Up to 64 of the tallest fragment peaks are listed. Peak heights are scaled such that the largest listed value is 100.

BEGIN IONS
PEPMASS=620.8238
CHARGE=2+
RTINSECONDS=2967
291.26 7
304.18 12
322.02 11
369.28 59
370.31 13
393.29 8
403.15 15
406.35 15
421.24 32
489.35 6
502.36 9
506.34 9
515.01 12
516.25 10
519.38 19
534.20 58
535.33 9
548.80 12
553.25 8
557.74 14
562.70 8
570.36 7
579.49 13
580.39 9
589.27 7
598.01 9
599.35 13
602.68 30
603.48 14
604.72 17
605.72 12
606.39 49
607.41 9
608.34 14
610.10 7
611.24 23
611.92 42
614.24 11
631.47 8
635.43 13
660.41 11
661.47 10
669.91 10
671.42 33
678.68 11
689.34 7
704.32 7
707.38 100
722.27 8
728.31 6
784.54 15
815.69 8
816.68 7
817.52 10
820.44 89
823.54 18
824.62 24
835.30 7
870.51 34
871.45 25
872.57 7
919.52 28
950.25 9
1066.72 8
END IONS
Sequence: SSFVITSIDGSK
How sure: 99%
Not ruled out: nothing close
Mods: none
Precursor error: -1.3 ppm
Intensity explained: 49%
Cleavages seen: 8 of 11
Precursor neutral mass: 1239.633 Da
Order taken from the database: G10-K12
Matched peaks: 291.26 [y(3)] | 304.18 [b(3)-H2O] | 322.02 [b(3)] | 393.29 [a(4)] | 403.15 [b(4)-H2O] | 406.35 [y(4)] | 421.24 [b(4)] | 506.34 [a(5)] | 519.38 [y(5)] | 534.20 [b(5) or y(10)(2+)] | 589.27 [y(6)-NH3] | 606.39 [y(6)] | 607.41 [y(6) 13C] | 611.92 [precursor-H2O(2+)] | 635.43 [b(6)] | 689.34 [y(7)-H2O] | 704.32 [b(7)-H2O] | 707.38 [y(7)] | 722.27 [b(7)] | 817.52 [b(8)-H2O] | 820.44 [y(8)] | 919.52 [y(9)] | 1066.72 [y(10)]

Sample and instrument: The sample analysed here came from Magallana gigas. The sample: material: gill mitochondria. Protein cleavage by trypsin. Ions fragmented via CID. Expect fragment mass errors of up to 0.5 m/z.